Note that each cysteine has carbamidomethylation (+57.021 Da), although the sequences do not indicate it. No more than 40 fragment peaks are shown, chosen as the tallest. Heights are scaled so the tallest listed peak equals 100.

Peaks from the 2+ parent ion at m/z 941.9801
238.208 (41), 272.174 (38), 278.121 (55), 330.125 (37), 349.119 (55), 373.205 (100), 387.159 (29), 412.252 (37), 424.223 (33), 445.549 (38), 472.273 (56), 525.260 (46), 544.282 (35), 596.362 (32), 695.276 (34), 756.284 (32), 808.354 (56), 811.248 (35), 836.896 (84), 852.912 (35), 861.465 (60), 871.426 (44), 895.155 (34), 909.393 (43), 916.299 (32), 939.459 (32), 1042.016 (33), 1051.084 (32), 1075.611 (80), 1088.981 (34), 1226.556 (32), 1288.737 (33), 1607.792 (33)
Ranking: {"DMSDFLVTILEFVPEK": "90%"}
Mods: none | Error: +1.2 ppm | Cleavages seen: 6 of 15 | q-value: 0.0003
Peak identities:
238.208 41 unknown
272.174 38 unknown
278.121 55 unknown
330.125 37 unknown
349.119 55 unknown
373.205 100 y3
387.159 29 unknown
412.252 37 unknown
424.223 33 unknown
445.549 38 unknown
472.273 56 y4
525.260 46 unknown
544.282 35 unknown
596.362 32 unknown
695.276 34 unknown
756.284 32 unknown
808.354 56 b7
811.248 35 unknown
836.896 84 unknown
852.912 35 unknown
861.465 60 y7
871.426 44 unknown
895.155 34 unknown
909.393 43 b8
916.299 32 unknown
939.459 32 unknown
1042.016 33 unknown
1051.084 32 unknown
1075.611 80 unknown
1088.981 34 unknown
1226.556 32 unknown
1288.737 33 unknown
1607.792 33 b14

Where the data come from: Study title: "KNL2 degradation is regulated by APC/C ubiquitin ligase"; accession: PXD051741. The origin of the sample is Arabidopsis thaliana. Enzyme: trypsin. Data were collected on maXis.